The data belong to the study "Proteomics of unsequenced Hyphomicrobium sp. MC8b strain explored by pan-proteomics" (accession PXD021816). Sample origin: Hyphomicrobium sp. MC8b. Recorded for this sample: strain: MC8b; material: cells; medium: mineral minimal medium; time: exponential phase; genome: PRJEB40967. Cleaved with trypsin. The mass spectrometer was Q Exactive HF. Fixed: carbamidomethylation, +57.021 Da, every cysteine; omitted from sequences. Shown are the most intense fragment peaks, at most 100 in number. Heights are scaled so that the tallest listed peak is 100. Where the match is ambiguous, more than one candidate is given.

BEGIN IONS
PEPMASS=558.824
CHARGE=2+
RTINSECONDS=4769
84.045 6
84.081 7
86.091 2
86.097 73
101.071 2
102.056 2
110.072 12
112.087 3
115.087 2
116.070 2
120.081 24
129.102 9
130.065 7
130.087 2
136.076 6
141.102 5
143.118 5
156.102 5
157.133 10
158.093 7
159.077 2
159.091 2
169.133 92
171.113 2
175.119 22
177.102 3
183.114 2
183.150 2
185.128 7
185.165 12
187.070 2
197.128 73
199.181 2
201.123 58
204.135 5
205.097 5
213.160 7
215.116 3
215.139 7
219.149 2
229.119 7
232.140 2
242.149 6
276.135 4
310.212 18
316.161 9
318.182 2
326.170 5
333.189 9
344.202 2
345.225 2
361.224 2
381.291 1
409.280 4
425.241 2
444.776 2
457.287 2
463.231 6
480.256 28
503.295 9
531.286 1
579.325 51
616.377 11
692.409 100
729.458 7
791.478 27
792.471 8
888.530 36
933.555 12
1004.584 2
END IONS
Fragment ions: 175.119 y1, 232.140 y2, 333.189 y3, 480.256 y4, 579.325 y5, 692.409 y6, 791.478 y7, 888.530 y8, 229.119 b2, 326.170 b3, 425.241 b4, 158.093 y1-17, 215.116 y2-17, 316.161 y3-17, 463.231 y4-17, 201.123 a2, 159.077 int. TG, 169.133 int. PV-28, 185.165 int. VI-28, 197.128 int. PV, 213.160 int. VI, 310.212 int. IPV, 409.280 int. PVIV, 86.097 immonium L/I, 112.087 immonium R-17, 120.081 immonium F
Top candidate: DIPVIVFTGR
Reliability: 99%
Elemental formula: C52H85N13O14
Theoretical neutral mass: 1115.6339 Da
Matched intensity: 77%
Bonds covered: 8 of 9
Protein: histidine kinase (SAMN04488557_1675, A0A1I7NDD5)
Position in protein: 1706-1715
Neutral mass: 1115.633 Da